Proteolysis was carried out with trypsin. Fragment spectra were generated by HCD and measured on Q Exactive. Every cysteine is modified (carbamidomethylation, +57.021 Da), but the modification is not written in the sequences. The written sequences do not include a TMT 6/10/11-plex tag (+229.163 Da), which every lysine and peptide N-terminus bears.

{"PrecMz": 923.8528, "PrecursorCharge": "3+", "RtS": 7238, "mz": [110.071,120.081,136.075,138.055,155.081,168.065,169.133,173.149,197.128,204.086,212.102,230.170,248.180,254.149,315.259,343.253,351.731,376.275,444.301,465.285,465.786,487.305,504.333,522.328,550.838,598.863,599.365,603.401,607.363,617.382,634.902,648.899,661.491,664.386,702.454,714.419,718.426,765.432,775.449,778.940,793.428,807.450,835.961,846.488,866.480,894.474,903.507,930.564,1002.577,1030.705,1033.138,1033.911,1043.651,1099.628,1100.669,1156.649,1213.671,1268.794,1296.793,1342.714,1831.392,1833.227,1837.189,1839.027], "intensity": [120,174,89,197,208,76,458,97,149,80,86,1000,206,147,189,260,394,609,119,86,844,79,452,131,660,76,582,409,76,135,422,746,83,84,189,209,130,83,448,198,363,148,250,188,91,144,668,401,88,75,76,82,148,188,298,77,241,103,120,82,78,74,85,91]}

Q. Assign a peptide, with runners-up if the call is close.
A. KDIDLGPVMEGGPVGAGDVQK (confidence 0.99)

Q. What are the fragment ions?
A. 155.081 -> internal GP, 169.133 -> internal PV-CO, 197.128 -> internal PV, 212.102 -> internal GGP, 230.170 -> tag ion, 254.149 -> internal GPV, 351.731 -> b2²⁺, 376.275 -> y1, 465.786 -> b4²⁺, 487.305 -> y2-NH3, 504.333 -> y2, 522.328 -> b5²⁺, 550.838 -> b6²⁺, 599.365 -> b7²⁺, 603.401 -> y3, 648.899 -> b8²⁺, 702.454 -> b2, 714.419 -> b9²⁺, 718.426 -> y4, 775.449 -> y5, 778.940 -> b10²⁺, 807.450 -> b11²⁺, 835.961 -> b12²⁺, 846.488 -> y6, 903.507 -> y7, 930.564 -> b4, 1002.577 -> y8, 1043.651 -> b5, 1099.628 -> y9, 1100.669 -> b6, 1156.649 -> y10, 1213.671 -> y11, 1268.794 -> a8, 1296.793 -> b8, 1342.714 -> y12

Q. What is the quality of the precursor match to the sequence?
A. Compared with the calculated m/z (923.8523), the error amounts to +0.5 ppm.

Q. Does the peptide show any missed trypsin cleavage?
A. The chain stayed uncut after K1, which makes 1.

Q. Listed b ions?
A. b2, b4, b5, b6, b7, b8, b9, b10, b11 and b12.

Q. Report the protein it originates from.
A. Transport and Golgi organization protein 1 homolog (Mia3, Q8BI84), residues 1134 to 1154.